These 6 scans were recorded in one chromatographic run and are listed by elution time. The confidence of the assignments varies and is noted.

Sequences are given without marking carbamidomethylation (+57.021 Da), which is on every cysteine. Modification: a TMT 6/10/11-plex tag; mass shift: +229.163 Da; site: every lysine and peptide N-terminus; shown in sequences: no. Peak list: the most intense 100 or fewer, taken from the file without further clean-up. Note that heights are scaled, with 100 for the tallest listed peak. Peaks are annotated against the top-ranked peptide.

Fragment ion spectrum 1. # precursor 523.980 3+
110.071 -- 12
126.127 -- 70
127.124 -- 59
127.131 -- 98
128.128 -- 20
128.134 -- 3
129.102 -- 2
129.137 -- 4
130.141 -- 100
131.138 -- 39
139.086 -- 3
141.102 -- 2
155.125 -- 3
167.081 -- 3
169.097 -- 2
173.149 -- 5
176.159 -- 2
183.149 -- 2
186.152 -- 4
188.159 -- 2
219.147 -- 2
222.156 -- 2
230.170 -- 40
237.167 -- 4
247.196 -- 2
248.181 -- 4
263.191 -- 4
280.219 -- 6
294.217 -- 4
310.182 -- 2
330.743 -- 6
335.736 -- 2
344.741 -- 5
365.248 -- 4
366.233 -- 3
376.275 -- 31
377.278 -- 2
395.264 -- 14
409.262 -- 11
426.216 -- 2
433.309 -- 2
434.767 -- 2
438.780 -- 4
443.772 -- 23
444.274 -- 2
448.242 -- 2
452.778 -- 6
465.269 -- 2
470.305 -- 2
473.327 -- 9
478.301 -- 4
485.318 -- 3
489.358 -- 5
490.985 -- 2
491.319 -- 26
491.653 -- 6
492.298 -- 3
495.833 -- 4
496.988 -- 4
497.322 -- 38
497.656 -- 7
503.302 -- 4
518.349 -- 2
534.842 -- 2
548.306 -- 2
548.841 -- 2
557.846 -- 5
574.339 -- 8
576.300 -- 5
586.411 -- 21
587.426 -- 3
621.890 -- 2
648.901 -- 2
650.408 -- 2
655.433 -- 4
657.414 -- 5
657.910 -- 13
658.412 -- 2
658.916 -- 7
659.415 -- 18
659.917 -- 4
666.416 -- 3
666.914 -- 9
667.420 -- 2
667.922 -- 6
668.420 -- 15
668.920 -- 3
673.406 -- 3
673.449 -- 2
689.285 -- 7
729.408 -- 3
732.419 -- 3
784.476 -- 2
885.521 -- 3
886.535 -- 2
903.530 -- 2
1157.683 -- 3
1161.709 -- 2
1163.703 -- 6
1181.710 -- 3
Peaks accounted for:
* 376.275 = y1
* 489.358 = y2
* 586.411 = y3
* 587.426 = b1
* 294.217 = b1++
* 344.741 = b2++
* 409.262 = b3++
* 655.433 = y4-H3PO4
* 784.476 = y5-H3PO4
* 885.521 = y6-H3PO4
* 335.736 = b2-H2O++
* 886.535 = b4-H3PO4
* 443.772 = b4-H3PO4++
* 492.298 = b5-H3PO4++
* 548.841 = b6-H3PO4++
* 491.319 = prec-H3PO4+++
* 230.170 = tag ion
* 126.127 = tag reporter
* 127.124 = tag reporter
* 127.131 = tag reporter
* 128.128 = tag reporter
* 128.134 = tag reporter
* 129.137 = tag reporter
* 130.141 = tag reporter
* 131.138 = tag reporter
* 377.278 = y1 iso1
* 444.274 = b4-H3PO4++ iso1
* 491.653 = prec-H3PO4+++ iso1
ID: KTES(+79.97)PIK
Est. probability: 0.98
Neutral mass: 1568.918 Da

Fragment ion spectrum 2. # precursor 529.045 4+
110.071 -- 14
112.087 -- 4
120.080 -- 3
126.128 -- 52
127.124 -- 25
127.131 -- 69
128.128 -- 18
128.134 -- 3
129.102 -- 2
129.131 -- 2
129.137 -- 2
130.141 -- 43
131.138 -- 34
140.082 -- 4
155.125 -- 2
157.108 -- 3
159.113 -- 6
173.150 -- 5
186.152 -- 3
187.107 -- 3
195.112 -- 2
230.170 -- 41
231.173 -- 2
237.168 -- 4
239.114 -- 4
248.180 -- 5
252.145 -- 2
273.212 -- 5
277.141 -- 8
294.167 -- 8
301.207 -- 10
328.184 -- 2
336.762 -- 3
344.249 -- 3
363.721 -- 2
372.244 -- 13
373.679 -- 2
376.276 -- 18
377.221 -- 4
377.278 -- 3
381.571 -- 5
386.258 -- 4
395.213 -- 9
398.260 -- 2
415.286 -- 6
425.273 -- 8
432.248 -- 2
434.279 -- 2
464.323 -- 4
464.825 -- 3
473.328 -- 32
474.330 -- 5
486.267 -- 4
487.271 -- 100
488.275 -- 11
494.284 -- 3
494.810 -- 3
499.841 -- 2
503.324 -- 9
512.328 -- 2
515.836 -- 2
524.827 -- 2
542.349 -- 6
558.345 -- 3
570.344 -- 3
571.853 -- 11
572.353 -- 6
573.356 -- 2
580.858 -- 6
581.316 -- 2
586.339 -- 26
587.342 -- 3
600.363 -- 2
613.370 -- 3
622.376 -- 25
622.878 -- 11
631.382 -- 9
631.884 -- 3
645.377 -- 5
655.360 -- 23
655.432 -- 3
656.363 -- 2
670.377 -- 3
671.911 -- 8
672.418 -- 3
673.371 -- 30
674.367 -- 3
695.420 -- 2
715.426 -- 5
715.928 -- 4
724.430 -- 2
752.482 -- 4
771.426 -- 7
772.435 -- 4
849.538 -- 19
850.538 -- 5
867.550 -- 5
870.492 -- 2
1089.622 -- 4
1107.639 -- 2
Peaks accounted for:
* 376.276 = y1
* 473.328 = y2
* 237.168 = y2++
* 581.316 = y13+++
* 301.207 = b1
* 372.244 = b2
* 487.271 = b3
* 586.339 = b4
* 673.371 = b5
* 542.349 = y3-H3PO4
* 655.432 = y4-H3PO4
* 752.482 = y5-H3PO4
* 849.538 = y6-H3PO4
* 425.273 = y6-H3PO4++
* 503.324 = y7-H3PO4++
* 571.853 = y8-H3PO4++
* 622.376 = y9-H3PO4++
* 671.911 = y10-H3PO4++
* 715.426 = y11-H3PO4++
* 655.360 = b5-H2O
* 273.212 = a1
* 344.249 = a2
* 558.345 = a4
* 645.377 = a5
* 159.113 = int(VS-CO)
* 187.107 = int(VS)
* 195.112 = int(PP)
* 239.114 = int(TH)
* 294.167 = int(HR)
* 395.213 = int(THR)
* 488.275 = int(HRPP)
* 494.284 = int(VTHR)
* 110.071 = imm H
* 112.087 = imm R-NH3
* 230.170 = tag ion
* 126.128 = tag reporter
* 127.124 = tag reporter
* 127.131 = tag reporter
* 128.128 = tag reporter
* 128.134 = tag reporter
* 129.131 = tag reporter
* 129.137 = tag reporter
* 130.141 = tag reporter
* 131.138 = tag reporter
* 231.173 = tag ion iso1
* 377.278 = y1 iso1
* 474.330 = y2 iso1
* 572.353 = y8-H3PO4++ iso1
* 587.342 = b4 iso1
* 622.878 = y9-H3PO4++ iso1
* 656.363 = b5-H2O iso1
* 672.418 = y10-H3PO4++ iso1
* 715.928 = y11-H3PO4++ iso1
* 850.538 = y6-H3PO4 iso1
ID: AADVSVTHRPPLS(+79.97)PK
Est. probability: 0.95
Neutral mass: 2112.151 Da

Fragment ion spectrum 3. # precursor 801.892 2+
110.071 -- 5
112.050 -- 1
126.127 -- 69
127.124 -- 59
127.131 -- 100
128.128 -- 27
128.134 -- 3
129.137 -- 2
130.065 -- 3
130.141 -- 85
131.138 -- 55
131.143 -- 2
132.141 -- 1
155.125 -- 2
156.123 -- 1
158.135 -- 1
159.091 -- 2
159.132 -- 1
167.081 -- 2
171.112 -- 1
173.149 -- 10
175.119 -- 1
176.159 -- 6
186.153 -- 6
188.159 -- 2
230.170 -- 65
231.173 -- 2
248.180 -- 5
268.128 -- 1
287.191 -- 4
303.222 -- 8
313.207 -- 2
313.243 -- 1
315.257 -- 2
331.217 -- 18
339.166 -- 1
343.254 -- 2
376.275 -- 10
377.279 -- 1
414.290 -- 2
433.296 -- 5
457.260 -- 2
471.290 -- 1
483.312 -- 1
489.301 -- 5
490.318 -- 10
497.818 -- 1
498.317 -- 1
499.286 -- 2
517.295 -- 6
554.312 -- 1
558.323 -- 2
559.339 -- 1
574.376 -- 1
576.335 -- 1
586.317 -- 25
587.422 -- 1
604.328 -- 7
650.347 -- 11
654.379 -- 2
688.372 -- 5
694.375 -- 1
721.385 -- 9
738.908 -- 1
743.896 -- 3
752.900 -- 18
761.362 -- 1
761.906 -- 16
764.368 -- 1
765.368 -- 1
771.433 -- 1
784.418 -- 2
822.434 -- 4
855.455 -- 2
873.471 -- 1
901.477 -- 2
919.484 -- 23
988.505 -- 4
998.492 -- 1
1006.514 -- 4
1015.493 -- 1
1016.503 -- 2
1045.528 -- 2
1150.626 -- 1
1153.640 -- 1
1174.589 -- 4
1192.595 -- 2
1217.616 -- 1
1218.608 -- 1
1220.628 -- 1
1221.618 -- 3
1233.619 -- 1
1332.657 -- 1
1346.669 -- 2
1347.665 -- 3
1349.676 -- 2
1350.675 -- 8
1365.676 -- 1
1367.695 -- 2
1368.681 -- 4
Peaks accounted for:
* 376.275 = y1
* 433.296 = y2
* 490.318 = y3
* 650.347 = y4
* 721.385 = y5
* 822.434 = y6
* 919.484 = y7
* 331.217 = b1
* 517.295 = b2
* 901.477 = y7-H2O
* 988.505 = y8-H3PO4
* 1174.589 = y9-H3PO4
* 499.286 = b2-H2O
* 586.317 = b3-H3PO4
* 784.418 = b5-H3PO4
* 855.455 = b6-H3PO4
* 1015.493 = b7-H3PO4
* 303.222 = a1
* 489.301 = a2
* 752.900 = prec-H3PO4++
* 159.091 = imm W
* 230.170 = tag ion
* 126.127 = tag reporter
* 127.124 = tag reporter
* 127.131 = tag reporter
* 128.128 = tag reporter
* 128.134 = tag reporter
* 129.137 = tag reporter
* 130.141 = tag reporter
* 131.138 = tag reporter
* 131.143 = tag reporter
* 132.141 = tag reporter iso1
* 231.173 = tag ion iso1
* 377.279 = y1 iso1
ID: TWS(+79.97)PTACGGK
Est. probability: 0.99
Neutral mass: 1601.769 Da

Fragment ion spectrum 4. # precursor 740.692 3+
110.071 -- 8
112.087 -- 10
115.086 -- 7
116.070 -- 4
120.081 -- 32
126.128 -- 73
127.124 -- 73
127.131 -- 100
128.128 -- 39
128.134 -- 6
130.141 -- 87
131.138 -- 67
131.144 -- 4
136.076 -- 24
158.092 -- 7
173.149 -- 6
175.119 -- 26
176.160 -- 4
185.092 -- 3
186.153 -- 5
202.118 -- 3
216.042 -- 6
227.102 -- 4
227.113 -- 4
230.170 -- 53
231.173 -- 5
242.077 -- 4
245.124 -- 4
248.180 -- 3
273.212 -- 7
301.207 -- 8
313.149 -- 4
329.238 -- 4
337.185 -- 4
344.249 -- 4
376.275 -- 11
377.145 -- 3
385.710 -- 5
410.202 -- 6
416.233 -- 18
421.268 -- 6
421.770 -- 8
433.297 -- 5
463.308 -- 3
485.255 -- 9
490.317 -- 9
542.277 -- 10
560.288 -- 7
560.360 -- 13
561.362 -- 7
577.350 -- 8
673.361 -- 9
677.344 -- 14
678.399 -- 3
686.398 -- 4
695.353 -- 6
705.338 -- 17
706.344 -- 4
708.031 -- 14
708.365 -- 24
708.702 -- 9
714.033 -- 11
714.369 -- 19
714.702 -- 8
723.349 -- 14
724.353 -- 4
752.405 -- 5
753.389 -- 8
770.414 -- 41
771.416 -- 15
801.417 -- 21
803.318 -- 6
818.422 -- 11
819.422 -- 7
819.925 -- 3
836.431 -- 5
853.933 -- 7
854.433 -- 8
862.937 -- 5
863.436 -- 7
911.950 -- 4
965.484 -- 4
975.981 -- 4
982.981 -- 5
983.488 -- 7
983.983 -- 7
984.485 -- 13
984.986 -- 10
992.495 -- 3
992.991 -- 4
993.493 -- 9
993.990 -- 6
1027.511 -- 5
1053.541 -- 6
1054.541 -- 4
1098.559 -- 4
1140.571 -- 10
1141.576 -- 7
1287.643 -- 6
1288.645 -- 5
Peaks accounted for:
* 175.119 = y1
* 673.361 = y6
* 337.185 = y6++
* 770.414 = y7
* 385.710 = y7++
* 301.207 = b1
* 416.233 = b2
* 803.318 = b5
* 158.092 = y1-NH3
* 245.124 = y2-NH3
* 752.405 = y7-H2O
* 753.389 = y7-NH3
* 1053.541 = y10-NH3
* 1140.571 = y11-NH3
* 1287.643 = y12-NH3
* 853.933 = y16-H3PO4++
* 485.255 = b3-H3PO4
* 542.277 = b4-H3PO4
* 705.338 = b5-H3PO4
* 818.422 = b6-H3PO4
* 965.484 = b7-H3PO4
* 273.212 = a1
* 708.031 = prec-H3PO4+++
* 313.149 = int(PSQ)
* 410.202 = int(PPSQ)
* 112.087 = imm R-NH3
* 120.081 = imm F
* 136.076 = imm Y
* 230.170 = tag ion
* 126.128 = tag reporter
* 127.124 = tag reporter
* 127.131 = tag reporter
* 128.128 = tag reporter
* 128.134 = tag reporter
* 130.141 = tag reporter
* 131.138 = tag reporter
* 131.144 = tag reporter
* 231.173 = tag ion iso1
* 706.344 = b5-H3PO4 iso1
* 708.365 = prec-H3PO4+++ iso1
* 708.702 = prec-H3PO4+++ iso2
* 771.416 = y7 iso1
* 819.422 = b6-H3PO4 iso1
* 854.433 = y16-H3PO4++ iso1
* 1054.541 = y10-NH3 iso1
* 1141.576 = y11-NH3 iso1
* 1288.645 = y12-NH3 iso1
ID: ADS(+79.97)GYLFSGSRPPSQVSR
Est. probability: 0.98
Neutral mass: 2219.054 Da

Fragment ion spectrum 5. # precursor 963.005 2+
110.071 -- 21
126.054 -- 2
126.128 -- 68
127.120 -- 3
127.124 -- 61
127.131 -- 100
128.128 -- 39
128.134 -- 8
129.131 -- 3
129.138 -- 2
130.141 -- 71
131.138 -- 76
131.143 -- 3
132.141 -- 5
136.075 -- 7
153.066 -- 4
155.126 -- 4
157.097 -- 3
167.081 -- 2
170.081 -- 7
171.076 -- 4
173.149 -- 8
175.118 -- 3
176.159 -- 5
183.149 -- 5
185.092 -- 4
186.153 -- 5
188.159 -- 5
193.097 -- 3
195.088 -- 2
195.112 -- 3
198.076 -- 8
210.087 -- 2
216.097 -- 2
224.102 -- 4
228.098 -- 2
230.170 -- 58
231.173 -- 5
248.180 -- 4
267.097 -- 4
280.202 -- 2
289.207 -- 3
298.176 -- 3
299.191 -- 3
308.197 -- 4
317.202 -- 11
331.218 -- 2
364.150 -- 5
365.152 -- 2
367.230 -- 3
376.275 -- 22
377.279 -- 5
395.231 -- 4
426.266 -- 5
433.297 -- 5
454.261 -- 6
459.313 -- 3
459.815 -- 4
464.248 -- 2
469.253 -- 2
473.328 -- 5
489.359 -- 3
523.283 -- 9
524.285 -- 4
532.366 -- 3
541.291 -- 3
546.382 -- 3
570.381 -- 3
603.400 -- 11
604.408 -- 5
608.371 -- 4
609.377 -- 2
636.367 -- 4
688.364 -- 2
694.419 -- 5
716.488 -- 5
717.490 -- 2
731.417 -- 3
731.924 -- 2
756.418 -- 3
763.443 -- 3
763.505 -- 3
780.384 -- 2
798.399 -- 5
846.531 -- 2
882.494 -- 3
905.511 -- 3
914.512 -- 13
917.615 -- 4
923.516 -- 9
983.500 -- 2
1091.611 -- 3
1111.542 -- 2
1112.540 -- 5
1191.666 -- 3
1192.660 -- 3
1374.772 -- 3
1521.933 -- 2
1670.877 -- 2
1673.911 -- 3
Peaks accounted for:
* 376.275 = y1
* 489.359 = y2
* 546.382 = y3
* 603.400 = y4
* 716.488 = y5
* 317.202 = b1
* 454.261 = b2
* 541.291 = b3
* 523.283 = b3-H2O
* 636.367 = b4-H2O
* 1111.542 = b8-H3PO4
* 289.207 = a1
* 426.266 = a2
* 110.071 = imm H
* 230.170 = tag ion
* 126.128 = tag reporter
* 127.120 = tag reporter
* 127.124 = tag reporter
* 127.131 = tag reporter
* 128.128 = tag reporter
* 128.134 = tag reporter
* 129.131 = tag reporter
* 129.138 = tag reporter
* 130.141 = tag reporter
* 131.138 = tag reporter
* 131.143 = tag reporter
* 132.141 = tag reporter iso1
* 231.173 = tag ion iso1
* 377.279 = y1 iso1
* 524.285 = b3-H2O iso1
* 604.408 = y4 iso1
* 717.490 = y5 iso1
ID: SHSIT(+79.97)NMEIGGLK
Est. probability: 0.85
Competing matches: SHS(+79.97)ITNMEIGGLK (0.15)
The peaks do not settle the modification site.
Neutral mass: 1923.995 Da

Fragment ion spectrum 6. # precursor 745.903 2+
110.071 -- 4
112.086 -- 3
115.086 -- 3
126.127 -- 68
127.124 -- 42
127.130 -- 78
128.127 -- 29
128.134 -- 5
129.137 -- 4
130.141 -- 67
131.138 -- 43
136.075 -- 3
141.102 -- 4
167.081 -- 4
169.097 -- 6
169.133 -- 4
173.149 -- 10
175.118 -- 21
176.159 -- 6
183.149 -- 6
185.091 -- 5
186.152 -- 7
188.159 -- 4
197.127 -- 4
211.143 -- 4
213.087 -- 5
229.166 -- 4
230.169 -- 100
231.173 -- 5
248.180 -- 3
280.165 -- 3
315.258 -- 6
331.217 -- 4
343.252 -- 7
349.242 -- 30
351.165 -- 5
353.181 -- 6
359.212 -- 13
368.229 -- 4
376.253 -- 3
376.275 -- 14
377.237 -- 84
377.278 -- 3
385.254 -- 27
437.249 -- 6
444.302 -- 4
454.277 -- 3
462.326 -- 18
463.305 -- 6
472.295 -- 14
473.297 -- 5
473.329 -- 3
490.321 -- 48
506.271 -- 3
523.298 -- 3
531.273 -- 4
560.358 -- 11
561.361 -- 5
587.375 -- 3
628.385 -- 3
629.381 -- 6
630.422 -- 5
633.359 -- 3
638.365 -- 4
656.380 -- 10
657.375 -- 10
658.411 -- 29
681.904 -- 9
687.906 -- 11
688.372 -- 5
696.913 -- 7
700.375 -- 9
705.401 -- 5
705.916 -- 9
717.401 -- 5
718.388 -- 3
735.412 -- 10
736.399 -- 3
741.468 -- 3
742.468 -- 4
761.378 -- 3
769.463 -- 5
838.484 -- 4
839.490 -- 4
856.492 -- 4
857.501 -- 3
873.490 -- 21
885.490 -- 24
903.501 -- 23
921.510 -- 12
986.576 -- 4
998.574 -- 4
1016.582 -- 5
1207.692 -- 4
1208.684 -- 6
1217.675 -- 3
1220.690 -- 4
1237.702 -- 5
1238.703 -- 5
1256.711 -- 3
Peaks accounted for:
* 175.118 = y1
* 385.254 = y3
* 377.237 = b1
* 490.321 = b2
* 587.375 = b3
* 658.411 = b4
* 368.229 = y3-NH3
* 454.277 = y4-H3PO4
* 638.365 = y6-H3PO4
* 735.412 = y7-H3PO4
* 903.501 = y9-H3PO4
* 1016.582 = y10-H3PO4
* 349.242 = a1
* 462.326 = a2
* 696.913 = prec-H3PO4++
* 353.181 = int(APPS)
* 112.086 = imm R-NH3
* 230.169 = tag ion
* 126.127 = tag reporter
* 127.124 = tag reporter
* 127.130 = tag reporter
* 128.127 = tag reporter
* 128.134 = tag reporter
* 129.137 = tag reporter
* 130.141 = tag reporter
* 131.138 = tag reporter
* 231.173 = tag ion iso1
ID: FIPAPPSS(+79.97)PLR
Est. probability: 0.60
Competing matches: FIPAPPS(+79.97)SPLR (0.35)
The peaks do not settle the modification site.
Neutral mass: 1489.791 Da

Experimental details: Sample organism: Homo sapiens. The study asks how pancreatic cancer cells adapt to pharmacologic inhibition of the amino acid transporter LAT1. MIA PaCa-2 cells were treated with the LAT1 inhibitor JPH203, and a second experiment combined it with the AKT inhibitor MK-2206. Each experiment is one TMT-multiplexed set: the phosphoproteomics set was enriched by IMAC and run as several fractions, and the combination set was run as two runs. The digest was prepared with trypsin. Measurements were performed with Q Exactive as the instrument.